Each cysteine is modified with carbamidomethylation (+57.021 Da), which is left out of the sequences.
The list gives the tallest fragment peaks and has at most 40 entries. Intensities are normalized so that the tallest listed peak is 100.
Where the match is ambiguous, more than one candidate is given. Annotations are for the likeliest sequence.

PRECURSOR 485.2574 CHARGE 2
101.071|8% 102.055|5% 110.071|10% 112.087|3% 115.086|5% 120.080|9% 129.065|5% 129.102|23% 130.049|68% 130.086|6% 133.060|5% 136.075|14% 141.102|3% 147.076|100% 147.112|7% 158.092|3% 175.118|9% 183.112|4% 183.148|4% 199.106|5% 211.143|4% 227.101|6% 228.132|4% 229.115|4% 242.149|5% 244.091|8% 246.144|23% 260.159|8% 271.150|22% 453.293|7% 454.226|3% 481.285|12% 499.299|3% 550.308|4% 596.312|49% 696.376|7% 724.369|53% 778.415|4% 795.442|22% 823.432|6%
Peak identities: y1 147.076, y2 246.144, b3 271.150, b5 481.285, b6 596.312, b7 724.369, b8 823.432, y1-H2O 129.065, y1-NH3 130.049, y2-H2O 228.132, y2-NH3 229.115, a5 453.293, a7 696.376, a8 795.442, int PL-CO 183.148, int PL 211.143, int DQ 244.091, int PLDQ 454.226, immonium Q 101.071, immonium R-NH3 112.087
Sequence: GGRPLDQVQ
Assignment confidence: high
PTMs: none
Molecular formula: C40H68N14O14
Bond coverage: 5 of 8
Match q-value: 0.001
Protein: NACHT, LRR and PYD domains-containing protein 3 (Nlrp3, Q8R4B8)
Location: 695-703
Measured neutral mass: 968.500 Da
Peptide ends: one end was not made by the enzyme

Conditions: Species sampled: Mus musculus. Digestion of the proteins employed trypsin. Fragmentation: HCD; instrument: Q Exactive HF.